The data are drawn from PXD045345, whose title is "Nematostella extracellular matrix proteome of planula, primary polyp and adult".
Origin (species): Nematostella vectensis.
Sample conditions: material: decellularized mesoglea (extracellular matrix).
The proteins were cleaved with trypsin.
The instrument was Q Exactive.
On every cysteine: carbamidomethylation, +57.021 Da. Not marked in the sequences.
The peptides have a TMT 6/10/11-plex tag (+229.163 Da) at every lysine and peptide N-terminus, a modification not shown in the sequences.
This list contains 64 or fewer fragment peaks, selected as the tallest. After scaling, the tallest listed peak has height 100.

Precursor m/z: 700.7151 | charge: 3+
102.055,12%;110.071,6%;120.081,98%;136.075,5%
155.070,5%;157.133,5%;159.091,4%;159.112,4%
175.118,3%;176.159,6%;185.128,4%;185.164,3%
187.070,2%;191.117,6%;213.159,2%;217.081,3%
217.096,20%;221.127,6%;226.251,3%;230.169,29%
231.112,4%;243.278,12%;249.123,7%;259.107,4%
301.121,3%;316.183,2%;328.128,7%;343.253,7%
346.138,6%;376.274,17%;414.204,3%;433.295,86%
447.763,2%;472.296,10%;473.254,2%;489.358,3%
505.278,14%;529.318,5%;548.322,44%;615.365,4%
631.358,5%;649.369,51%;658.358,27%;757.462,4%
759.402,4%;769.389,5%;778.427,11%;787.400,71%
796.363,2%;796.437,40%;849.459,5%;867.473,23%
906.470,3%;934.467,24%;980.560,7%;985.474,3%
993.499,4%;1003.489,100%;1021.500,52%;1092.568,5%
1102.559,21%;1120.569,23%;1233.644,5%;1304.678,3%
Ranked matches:
1. LEGEEFSVLAFTDGK (99%)
PTMs: only the fixed ones
Formula: C90[13C]8H152N18[15N]2O30
Monoisotopic mass: 2099.1192 Da
Matched intensity: 87%
Source protein: Trifunctional purine biosynthetic protein adenosine-3 (NEMVEDRAFT_v1g114087, A7SD96)
Residues the ladder does not order: none
Peak labels: 102.055 immonium E, 120.081 immonium F, 157.133 internal LA-28, 185.128 internal LA, 185.164 internal VL-28, 187.070 internal EG, 213.159 internal VL, 217.081 internal TD, 221.127 internal FT-28, 230.169 intact tag, 231.112 internal FT-18, 249.123 internal FT, 316.183 y4-18^2+, 343.253 b1, 376.274 y1, 433.295 y2, 472.296 b2, 529.318 b3, 548.322 y3, 631.358 y4-18, 649.369 y4, 658.358 b4, 759.402 a5, 769.389 b5-18, 778.427 y5-18, 787.400 b5, 796.437 y5, 849.459 y6-18, 867.473 y6, 906.470 a6, 934.467 b6, 980.560 y7, 993.499 a7, 1003.489 b7-18, 1021.500 b7, 1092.568 a8, 1102.559 b8-18, 1120.569 b8, 1233.644 b9, 1304.678 b10